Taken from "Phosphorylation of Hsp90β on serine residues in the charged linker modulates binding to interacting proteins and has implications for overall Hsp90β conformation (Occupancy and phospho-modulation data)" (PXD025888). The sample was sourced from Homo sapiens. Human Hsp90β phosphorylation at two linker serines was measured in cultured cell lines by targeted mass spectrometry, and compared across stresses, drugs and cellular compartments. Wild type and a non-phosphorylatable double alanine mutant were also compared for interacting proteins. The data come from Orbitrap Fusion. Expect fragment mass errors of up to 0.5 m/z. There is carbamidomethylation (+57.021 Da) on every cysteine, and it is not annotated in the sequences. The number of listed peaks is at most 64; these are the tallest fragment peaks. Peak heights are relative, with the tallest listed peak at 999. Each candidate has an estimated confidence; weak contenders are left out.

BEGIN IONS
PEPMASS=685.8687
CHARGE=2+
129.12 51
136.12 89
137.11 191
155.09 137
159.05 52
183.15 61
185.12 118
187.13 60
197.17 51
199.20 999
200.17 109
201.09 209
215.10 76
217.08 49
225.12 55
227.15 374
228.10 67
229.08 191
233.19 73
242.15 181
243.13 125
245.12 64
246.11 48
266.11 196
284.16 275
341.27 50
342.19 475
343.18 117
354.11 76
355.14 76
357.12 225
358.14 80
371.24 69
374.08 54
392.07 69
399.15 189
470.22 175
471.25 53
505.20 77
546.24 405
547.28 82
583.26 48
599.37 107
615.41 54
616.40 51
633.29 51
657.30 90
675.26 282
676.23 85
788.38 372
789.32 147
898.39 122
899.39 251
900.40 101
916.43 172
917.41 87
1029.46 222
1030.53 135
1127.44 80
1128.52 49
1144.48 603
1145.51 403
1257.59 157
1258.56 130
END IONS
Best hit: ILDLQLEFDEK(+8)
Conf.: firm
PTMs: a heavy SILAC label on K11
Precursor error: +0.6 ppm
Bond coverage: 10 of 10
From protein: Leucine--tRNA ligase, cytoplasmic (LARS1, Q9P2J5)
Measured neutral mass: 1369.723 Da
Peaks accounted for: 137.11 (y1-H2O), 155.09 (y1), 199.20 (a2), 227.15 (b2), 266.11 (y2-H2O), 284.16 (y2), 342.19 (b3), 399.15 (y3), 546.24 (y4), 547.28 (y4 isotope), 583.26 (b5), 657.30 (y5-H2O), 675.26 (y5), 676.23 (y5 isotope), 788.38 (y6), 789.32 (y6 isotope), 898.39 (y7-H2O), 899.39 (y7-NH3), 900.40 (y7-NH3 isotope), 916.43 (y7), 917.41 (y7 isotope), 1029.46 (y8), 1030.53 (y8 isotope), 1127.44 (y9-NH3), 1128.52 (y9-NH3 isotope), 1144.48 (y9), 1145.51 (y9 isotope), 1257.59 (y10), 1258.56 (y10 isotope)